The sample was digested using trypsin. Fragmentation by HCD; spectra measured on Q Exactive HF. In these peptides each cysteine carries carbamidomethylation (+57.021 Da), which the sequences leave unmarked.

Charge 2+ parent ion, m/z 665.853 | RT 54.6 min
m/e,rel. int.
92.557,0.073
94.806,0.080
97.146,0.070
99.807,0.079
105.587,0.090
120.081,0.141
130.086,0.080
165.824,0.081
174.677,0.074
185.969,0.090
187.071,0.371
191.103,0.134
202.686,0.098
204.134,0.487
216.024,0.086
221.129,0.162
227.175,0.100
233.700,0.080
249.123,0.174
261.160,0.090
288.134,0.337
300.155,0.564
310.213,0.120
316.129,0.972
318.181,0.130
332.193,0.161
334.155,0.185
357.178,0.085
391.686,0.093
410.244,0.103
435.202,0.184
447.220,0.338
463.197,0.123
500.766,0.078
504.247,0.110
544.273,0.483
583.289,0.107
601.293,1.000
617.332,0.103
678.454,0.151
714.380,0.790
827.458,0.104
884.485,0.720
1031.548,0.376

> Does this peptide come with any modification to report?
Yes; deamidation on N10.

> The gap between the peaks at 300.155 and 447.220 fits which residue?
The gap equals 147.065 and corresponds to phenylalanine (F), which has a residue mass of 147.068.

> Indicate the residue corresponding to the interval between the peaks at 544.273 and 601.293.
The distance between the peaks is 57.020, which fits the residue mass of glycine (G), 57.021.

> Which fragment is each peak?
204.134 -> y2 +GK, 332.193 -> y4 +GA, 544.273 -> y6 +PN[Deamidated], 601.293 -> y7 +G, 714.380 -> y8 +L, 827.458 -> y9 +L, 1031.548 -> y11 +FG, 187.071 -> b2 +GE, 300.155 -> b3 +I, 447.220 -> b4 +F, 504.247 -> b5 +G, 617.332 -> b6 +L, 884.485 -> b9 +LGP, 130.086 -> y1-NH3, 227.175 -> internal LL, 261.160 -> internal IF, 318.181 -> internal IFG, 120.081 -> imm F

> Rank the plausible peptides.
GEIFGLLGPN[Deamidated]GAGK [0.98]

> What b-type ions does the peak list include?
b2, b3, b4, b5, b6 and b9.